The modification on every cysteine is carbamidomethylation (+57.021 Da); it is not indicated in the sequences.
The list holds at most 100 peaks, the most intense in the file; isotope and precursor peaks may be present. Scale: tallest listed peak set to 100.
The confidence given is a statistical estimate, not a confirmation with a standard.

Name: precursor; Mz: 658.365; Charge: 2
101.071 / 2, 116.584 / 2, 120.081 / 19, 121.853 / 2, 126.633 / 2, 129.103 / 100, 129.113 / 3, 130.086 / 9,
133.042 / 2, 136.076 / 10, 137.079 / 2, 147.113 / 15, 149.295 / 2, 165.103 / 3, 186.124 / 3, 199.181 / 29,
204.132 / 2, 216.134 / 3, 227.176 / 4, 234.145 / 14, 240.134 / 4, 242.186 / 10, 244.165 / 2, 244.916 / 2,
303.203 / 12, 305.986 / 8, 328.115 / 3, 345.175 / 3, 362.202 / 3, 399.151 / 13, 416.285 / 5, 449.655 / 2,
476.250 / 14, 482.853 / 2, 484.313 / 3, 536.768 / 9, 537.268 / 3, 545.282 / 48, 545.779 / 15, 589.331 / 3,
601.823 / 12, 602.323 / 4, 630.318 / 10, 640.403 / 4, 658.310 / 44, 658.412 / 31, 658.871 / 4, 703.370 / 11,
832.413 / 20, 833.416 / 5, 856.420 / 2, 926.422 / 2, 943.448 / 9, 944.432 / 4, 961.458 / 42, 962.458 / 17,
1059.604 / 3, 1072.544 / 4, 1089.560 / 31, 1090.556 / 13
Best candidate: LLKEENLNQSK 0.99
Explained intensity: 69%
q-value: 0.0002
Order not fixed by the main ion series: none
Labelled peaks: 129.103 (y1-H2O+) | 545.282 (y9++) | 961.458 (y8+) | 1089.560 (y9+) | 199.181 (a2+) | 832.413 (y7+) | 962.458 (y8+ 13C) | 147.113 (y1+) | 545.779 (y9++ 13C) | 234.145 (y2+) | 476.250 (y4+) | 1090.556 (y9+ 13C) | 601.823 (y10++) | 703.370 (y6+) | 242.186 (int LK) | 943.448 (y8-H2O+) | 536.768 (y9-NH3++) | 130.086 (y1-NH3+) | 833.416 (y7+ 13C) | 602.323 (y10++ 13C) | 227.176 (b2+) | 944.432 (y8-NH3+) | 484.313 (b4+) | 345.175 (y3-NH3+) | 537.268 (y9-NH3++ 13C) | 362.202 (y3+) | 216.134 (y2-H2O+) | 589.331 (y5+) | 101.071 (immonium Q)

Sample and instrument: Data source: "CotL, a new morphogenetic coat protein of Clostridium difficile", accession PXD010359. Organism of origin: Clostridioides difficile 630. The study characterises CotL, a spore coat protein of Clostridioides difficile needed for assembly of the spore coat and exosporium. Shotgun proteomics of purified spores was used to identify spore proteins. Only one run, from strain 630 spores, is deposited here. Conditions of this sample: strain: 630; material: spores; extract: total spore proteins, urea 8 M. Enzymatic digestion was performed using trypsin. Note that the data were acquired on Q Exactive HF with HCD fragmentation.